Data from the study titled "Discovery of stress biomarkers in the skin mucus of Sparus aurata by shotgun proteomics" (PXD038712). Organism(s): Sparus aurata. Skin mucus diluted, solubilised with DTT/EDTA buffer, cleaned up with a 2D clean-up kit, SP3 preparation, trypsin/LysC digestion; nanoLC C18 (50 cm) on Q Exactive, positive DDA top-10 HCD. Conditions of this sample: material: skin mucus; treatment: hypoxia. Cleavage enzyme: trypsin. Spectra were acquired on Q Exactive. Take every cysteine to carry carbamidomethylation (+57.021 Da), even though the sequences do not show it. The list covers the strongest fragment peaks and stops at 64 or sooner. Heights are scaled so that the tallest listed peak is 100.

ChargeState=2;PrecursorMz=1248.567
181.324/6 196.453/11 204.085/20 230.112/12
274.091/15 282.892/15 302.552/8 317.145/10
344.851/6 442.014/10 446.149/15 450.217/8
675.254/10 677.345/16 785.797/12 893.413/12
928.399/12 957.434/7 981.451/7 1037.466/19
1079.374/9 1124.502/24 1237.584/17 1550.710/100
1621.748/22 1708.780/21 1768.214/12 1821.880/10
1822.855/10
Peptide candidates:
1) TQSQDDLSAPSELSGSTDNLSESK - 99%
Molecular formula: C99H162N28O47
Share of listed intensity explained: 65%
Order not fixed by the main ion series: T1-Q2, Q4-D6, P10-E12, G15-S16, T17-D18, N19-L20, S21-K24
Peaks accounted for:
181.324/6(?) 196.453/11(?) 204.085/20(?) 230.112/12(b2)
274.091/15(?) 282.892/15(?) 302.552/8(?) 317.145/10(b3)
344.851/6(?) 442.014/10(?) 446.149/15(internal SQDD) 450.217/8(y4)
675.254/10(b6) 677.345/16(y6) 785.797/12(?) 893.413/12(y8)
928.399/12(b9-H2O) 957.434/7(?) 981.451/7(?) 1037.466/19(y10)
1079.374/9(?) 1124.502/24(y11) 1237.584/17(y12) 1550.710/100(y15)
1621.748/22(y16) 1708.780/21(y17) 1768.214/12(?) 1821.880/10(?)
1822.855/10(?)